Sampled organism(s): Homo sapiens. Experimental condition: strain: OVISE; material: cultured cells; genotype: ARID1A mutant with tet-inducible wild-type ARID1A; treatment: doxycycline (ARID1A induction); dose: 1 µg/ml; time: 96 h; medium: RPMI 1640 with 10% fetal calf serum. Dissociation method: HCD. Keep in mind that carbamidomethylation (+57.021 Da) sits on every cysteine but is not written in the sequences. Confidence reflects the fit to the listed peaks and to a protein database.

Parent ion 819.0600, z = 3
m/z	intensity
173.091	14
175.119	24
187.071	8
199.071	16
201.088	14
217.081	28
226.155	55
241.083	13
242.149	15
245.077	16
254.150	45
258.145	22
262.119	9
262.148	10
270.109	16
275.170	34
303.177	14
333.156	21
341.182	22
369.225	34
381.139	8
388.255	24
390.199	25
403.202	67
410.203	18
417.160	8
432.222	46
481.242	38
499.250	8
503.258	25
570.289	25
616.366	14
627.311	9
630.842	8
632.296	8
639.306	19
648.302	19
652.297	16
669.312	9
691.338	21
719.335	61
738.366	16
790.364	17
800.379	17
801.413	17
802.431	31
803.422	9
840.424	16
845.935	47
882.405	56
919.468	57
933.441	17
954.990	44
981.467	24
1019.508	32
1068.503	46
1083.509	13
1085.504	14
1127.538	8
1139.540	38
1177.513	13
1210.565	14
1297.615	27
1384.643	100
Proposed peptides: {"[+43.0058]-Q[+0.9840]APSYGARPVSSAASVYAGAGGSGSR": "80%", "[+43.0058]-QAPSYGARPVSSAASVYAGAGGSGSR selected as M+1": "10%"}
Deamidation and a 13C precursor both add about 1 Da.
Protein: Keratin, type I cytoskeletal 18 (KRT18, P05783)
Taxon: Homo sapiens
Explained peaks, assuming the first: 175.119 is y1 | 262.148 is y2 | 648.302 is y8 | 719.335 is y9 | 882.405 is y10 | 981.467 is y11 | 1068.503 is y12 | 1139.540 is y13 | 1210.565 is y14 | 1297.615 is y15 | 1384.643 is y16 | 258.145 is int. ASV